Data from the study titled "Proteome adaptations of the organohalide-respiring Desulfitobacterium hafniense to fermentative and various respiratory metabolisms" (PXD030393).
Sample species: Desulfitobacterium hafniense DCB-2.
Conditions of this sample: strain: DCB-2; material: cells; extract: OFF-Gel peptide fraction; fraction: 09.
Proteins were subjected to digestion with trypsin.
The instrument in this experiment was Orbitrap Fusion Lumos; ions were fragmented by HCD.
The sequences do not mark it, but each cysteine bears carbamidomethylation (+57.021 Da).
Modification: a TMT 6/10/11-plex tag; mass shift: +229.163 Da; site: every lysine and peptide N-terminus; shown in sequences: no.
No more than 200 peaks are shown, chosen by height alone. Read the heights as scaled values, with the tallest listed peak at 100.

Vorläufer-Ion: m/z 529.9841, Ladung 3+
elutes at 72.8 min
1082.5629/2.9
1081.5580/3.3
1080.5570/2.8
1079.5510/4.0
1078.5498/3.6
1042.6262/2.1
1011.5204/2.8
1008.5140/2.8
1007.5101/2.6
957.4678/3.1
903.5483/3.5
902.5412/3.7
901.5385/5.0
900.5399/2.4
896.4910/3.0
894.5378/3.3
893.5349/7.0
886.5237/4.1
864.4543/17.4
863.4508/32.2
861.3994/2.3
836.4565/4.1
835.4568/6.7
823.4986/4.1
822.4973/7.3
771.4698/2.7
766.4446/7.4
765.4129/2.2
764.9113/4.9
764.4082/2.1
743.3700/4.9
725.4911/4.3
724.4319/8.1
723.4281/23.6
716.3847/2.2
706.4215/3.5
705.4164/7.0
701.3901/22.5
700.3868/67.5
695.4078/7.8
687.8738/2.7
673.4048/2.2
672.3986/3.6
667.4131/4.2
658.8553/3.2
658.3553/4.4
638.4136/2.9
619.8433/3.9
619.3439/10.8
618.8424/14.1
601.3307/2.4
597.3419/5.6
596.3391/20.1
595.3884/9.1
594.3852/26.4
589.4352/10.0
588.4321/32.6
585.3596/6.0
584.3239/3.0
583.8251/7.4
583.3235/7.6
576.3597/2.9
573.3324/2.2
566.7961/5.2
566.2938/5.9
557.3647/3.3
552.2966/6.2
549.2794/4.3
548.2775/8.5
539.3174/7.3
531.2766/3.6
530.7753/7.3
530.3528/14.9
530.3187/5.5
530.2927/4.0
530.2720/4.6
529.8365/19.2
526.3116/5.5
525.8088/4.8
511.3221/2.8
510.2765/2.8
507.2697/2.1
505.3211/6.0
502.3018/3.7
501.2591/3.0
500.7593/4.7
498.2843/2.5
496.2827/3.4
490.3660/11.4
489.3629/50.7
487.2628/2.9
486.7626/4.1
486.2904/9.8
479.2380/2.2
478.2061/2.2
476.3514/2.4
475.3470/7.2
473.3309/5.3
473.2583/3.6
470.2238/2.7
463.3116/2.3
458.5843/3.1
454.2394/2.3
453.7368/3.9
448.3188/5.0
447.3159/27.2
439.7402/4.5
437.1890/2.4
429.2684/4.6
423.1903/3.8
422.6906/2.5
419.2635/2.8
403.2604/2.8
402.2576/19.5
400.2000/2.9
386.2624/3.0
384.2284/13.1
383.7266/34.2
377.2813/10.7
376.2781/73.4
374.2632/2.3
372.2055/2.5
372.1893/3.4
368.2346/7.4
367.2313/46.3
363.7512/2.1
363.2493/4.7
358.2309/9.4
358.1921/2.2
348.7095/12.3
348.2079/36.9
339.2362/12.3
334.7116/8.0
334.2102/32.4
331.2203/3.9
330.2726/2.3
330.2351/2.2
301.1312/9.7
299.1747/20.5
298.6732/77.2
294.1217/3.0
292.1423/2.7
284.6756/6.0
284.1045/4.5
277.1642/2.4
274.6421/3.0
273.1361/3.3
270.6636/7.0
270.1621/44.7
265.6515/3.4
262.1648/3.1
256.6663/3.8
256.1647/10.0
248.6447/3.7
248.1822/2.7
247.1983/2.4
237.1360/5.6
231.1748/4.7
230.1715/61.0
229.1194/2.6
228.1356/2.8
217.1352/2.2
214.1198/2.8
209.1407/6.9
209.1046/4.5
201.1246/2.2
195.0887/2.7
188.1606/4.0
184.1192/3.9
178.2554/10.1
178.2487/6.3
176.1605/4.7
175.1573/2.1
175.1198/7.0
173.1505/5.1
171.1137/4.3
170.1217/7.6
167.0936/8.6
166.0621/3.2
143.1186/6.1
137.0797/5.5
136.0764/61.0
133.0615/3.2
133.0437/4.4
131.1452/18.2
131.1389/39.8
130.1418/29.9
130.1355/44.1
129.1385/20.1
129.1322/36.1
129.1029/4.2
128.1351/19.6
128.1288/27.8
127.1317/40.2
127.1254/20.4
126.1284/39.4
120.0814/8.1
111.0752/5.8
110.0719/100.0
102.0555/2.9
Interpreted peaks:
376.2781 → y(1)
447.3159 → y(2)
594.3852 → y(3)
723.4281 → y(4)
822.4973 → y(5)
893.5349 → y(6)
331.2203 → b(1)
402.2576 → b(2)
539.3174 → b(3)
270.1621 → b(3)++
596.3391 → b(4)
298.6732 → b(4)++
695.4078 → b(5)
348.2079 → b(5)++
766.4446 → b(6)
383.7266 → b(6)++
705.4164 → y(4)-H2O
374.2632 → a(2)
511.3221 → a(3)
667.4131 → a(5)
143.1186 → internal VA-CO
167.0936 → internal HG-CO
171.1137 → internal VA
195.0887 → internal HG
201.1246 → internal VE-CO
209.1046 → internal AH
228.1356 → internal GVA
229.1194 → internal VE
102.0555 → E immonium
110.0719 → H immonium
120.0814 → F immonium
230.1715 → whole tag
126.1284 → reporter
127.1254 → reporter
127.1317 → reporter
128.1288 → reporter
128.1351 → reporter
129.1322 → reporter
129.1385 → reporter
130.1355 → reporter
130.1418 → reporter
131.1389 → reporter
131.1452 → reporter
111.0752 → H immonium 13C
231.1748 → whole tag 13C
270.6636 → b(3)++ 13C
299.1747 → b(4)++ 13C
348.7095 → b(5)++ 13C
377.2813 → y(1) 13C
384.2284 → b(6)++ 13C
403.2604 → b(2) 13C
448.3188 → y(2) 13C
595.3884 → y(3) 13C
597.3419 → b(4) 13C
706.4215 → y(4)-H2O 13C
724.4319 → y(4) 13C
823.4986 → y(5) 13C
894.5378 → y(6) 13C
First choice: TAHGVAVEFAK (confidence 99%)
Modifications: only the fixed ones
Calculated monoisotopic mass: 1586.9186 Da
Error: +7.5 ppm
Source protein: Uncharacterized protein (Dhaf_4417, B8FVM0)
Measured neutral mass: 1586.930 Da